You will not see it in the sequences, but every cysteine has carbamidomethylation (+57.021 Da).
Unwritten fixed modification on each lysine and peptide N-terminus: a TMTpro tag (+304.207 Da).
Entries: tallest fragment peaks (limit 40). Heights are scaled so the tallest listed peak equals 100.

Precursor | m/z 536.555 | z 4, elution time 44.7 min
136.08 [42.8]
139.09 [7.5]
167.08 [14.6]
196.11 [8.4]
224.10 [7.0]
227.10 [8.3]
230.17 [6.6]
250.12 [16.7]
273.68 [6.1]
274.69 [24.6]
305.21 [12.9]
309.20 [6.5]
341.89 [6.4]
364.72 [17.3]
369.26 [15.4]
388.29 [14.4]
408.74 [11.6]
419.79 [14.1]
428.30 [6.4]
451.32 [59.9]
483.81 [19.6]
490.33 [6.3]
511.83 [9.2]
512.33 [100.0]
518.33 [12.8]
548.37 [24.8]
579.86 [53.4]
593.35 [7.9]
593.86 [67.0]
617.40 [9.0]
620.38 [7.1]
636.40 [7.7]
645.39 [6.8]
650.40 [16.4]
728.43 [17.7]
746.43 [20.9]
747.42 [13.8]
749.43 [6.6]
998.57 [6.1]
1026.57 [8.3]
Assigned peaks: 451.32 (y1), 548.37 (y2), 274.69 (y2^2), 369.26 (b1^2), 419.79 (b2^2), 483.81 (b3^2), 512.33 (b4^2), 593.86 (b5^2), 650.40 (b6^2), 617.40 (y3-98), 309.20 (y3-98^2), 746.43 (y4-98), 749.43 (b8-98^2), 136.08 (imm. Y), 305.21 (tag ion)
Sequence: KTQGYLES[Phospho]PK
Confidence: 0.99
Modifications: phosphorylation on S8
Intensity explained: 60%
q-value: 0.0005
Neutral mass: 2142.191 Da

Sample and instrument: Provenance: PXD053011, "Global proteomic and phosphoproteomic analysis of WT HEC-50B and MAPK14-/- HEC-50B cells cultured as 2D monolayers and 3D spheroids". Source organism: Homo sapiens. Sample conditions: strain: HEC-50B; material: cells; time: 12 days culture; extract: phosphopeptides (Fe-NTA enrichment); mixed conditions: wild type and MAPK14 knockout, 2D monolayer and 3D spheroid; fraction: 3. Proteolysis: trypsin. The peptide ions were fragmented by HCD; the mass spectrometer was Orbitrap Exploris 480.